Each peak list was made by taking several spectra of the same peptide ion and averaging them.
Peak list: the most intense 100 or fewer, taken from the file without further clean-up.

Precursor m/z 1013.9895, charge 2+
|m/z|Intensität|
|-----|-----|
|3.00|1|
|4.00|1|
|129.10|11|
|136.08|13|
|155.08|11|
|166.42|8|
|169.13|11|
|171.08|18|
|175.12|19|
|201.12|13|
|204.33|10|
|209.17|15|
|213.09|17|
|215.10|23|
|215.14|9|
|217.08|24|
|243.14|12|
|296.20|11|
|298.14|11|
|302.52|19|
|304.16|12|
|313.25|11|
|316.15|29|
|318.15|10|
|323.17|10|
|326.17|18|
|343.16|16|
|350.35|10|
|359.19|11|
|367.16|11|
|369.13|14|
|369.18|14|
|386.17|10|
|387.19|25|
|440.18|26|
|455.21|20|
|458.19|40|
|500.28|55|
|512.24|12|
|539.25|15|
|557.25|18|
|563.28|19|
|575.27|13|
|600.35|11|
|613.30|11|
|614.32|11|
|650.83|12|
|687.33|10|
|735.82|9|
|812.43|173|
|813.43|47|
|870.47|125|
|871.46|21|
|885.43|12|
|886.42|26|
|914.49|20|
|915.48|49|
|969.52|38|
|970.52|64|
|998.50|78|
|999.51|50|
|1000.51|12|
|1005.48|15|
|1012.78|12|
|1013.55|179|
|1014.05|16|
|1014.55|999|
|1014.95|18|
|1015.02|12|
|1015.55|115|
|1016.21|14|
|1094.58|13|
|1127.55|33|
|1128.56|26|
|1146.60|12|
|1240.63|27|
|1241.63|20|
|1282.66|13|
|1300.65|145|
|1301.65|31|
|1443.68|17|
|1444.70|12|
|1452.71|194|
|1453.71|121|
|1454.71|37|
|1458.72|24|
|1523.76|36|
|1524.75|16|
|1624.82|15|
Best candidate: VDTSTAPDIEWPTNPVRE
Probability: 99%
Also possible: none in contention
Chemical formula: C88H135N23O32; Intensity explained: 31%; Bond coverage: 12 of 17; Species: Escherichia coli
Explained peaks: {"215.10": "b2+", "298.14": "b3-H2O+", "304.16": "y2+", "316.15": "b3+", "326.17": "int. PDI", "455.21": "int. PDIE", "500.28": "y4+", "557.25": "b6-H2O+", "575.27": "b6+", "614.32": "y5+", "812.43": "y7+", "813.43": "y7+ isotope", "998.50": "y8+", "999.51": "y8+ isotope", "1000.51": "y8+ 2nd isotope", "1005.48": "parent-NH3++", "1127.55": "y9+", "1128.56": "y9+ isotope", "1240.63": "y10+", "1241.63": "y10+ isotope", "1452.71": "y12+", "1453.71": "y12+ isotope", "1454.71": "y12+ 2nd isotope", "1523.76": "y13+", "1524.75": "y13+ isotope", "1624.82": "y14+"}

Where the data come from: The material is from Escherichia coli. Tandem mass spectra were obtained by HCD.